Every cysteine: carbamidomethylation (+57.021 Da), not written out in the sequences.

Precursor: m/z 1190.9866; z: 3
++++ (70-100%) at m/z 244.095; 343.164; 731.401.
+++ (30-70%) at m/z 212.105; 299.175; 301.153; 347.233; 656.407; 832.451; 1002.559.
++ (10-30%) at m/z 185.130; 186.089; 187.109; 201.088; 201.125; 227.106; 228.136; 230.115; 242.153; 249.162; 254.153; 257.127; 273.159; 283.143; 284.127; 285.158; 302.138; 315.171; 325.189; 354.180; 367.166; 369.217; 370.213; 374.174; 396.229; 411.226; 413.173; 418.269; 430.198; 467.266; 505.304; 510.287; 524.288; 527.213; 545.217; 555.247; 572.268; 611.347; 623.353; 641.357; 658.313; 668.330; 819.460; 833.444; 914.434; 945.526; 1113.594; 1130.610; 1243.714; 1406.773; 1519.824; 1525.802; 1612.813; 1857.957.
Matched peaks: nothing assigned
Leading candidate: not identified

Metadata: The sample was prepared from Borreliella burgdorferi. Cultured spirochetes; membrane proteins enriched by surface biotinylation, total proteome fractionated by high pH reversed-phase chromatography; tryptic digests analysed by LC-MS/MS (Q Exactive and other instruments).